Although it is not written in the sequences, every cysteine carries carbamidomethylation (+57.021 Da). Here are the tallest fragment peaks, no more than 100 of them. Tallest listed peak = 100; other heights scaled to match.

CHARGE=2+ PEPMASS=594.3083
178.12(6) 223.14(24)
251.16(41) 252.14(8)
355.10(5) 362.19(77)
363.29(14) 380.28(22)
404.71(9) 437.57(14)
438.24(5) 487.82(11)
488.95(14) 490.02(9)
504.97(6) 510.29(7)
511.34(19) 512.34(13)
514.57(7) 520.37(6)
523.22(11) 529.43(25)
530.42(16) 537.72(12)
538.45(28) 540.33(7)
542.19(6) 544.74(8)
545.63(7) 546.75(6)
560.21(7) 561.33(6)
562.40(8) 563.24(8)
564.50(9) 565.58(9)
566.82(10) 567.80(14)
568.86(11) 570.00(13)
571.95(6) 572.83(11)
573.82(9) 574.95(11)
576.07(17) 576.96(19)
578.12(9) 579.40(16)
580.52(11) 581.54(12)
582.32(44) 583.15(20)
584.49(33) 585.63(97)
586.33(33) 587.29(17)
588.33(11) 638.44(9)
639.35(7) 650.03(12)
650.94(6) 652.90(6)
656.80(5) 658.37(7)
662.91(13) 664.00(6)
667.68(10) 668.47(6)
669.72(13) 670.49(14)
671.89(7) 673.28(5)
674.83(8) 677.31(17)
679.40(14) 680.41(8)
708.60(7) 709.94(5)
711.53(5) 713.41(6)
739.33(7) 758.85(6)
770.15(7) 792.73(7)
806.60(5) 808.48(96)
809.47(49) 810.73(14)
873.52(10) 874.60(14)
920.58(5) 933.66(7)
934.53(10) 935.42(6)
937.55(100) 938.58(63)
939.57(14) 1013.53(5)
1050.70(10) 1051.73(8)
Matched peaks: 223.14 -> a2, 251.16 -> b2, 362.19 -> b3-H2O, 363.29 -> b3-H2O M+1, 380.28 -> b3, 404.71 -> y8(2+), 511.34 -> y5, 582.32 -> y6, 583.15 -> y6 M+1, 585.63 -> precursor-H2O(2+), 677.31 -> b6, 711.53 -> y7, 808.48 -> y8, 809.47 -> y8 M+1, 937.55 -> y9, 938.58 -> y9 M+1, 1013.53 -> b10, 1050.70 -> y10, 1051.73 -> y10 M+1
Putative peptide: HIEPEAPAPAR (very high)
Chemical formula: C52H82N16O16
Calculated monoisotopic mass: 1186.6095 Da
Matched intensity: 46%
Bond coverage: 7 of 10
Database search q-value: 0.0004
From protein: Arf-GAP domain-containing protein (CHLRE_17g715350v5, A0A2K3CPX5)
Observed mass: 1186.602 Da

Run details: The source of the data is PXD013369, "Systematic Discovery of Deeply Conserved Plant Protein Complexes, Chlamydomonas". Organism: Chlamydomonas reinhardtii. The proteins were cleaved with trypsin. Fragment m/z values are accurate only to about 0.5.